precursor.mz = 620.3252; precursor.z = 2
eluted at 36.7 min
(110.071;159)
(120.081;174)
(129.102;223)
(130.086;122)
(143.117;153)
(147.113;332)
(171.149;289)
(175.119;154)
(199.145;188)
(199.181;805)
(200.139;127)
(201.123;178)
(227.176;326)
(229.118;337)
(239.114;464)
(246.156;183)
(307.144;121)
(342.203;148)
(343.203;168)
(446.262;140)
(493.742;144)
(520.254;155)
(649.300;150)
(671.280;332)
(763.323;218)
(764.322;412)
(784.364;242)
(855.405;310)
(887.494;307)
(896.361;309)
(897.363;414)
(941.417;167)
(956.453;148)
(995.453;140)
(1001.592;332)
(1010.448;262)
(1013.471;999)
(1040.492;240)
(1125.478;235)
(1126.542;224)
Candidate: ILGTAISNYC(cam)K (99%)
PTMs: carbamidomethylation on C10
Precursor error: +2.4 ppm
Intensity explained: 41%
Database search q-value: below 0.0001
Residues the ladder does not order: S7-Y9
Fragment assignments: 147.113 y1 | 307.144 y2 | 671.280 y5 | 784.364 y6 | 855.405 y7 | 956.453 y8 | 1013.471 y9 | 1126.542 y10 | 227.176 b2 | 129.102 y1-H2O | 130.086 y1-NH3 | 995.453 y9-H2O | 199.181 a2

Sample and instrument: Sample organism: Mus musculus. Digest: trypsin. The spectra come from Orbitrap Exploris 480, and fragmentation was by HCD.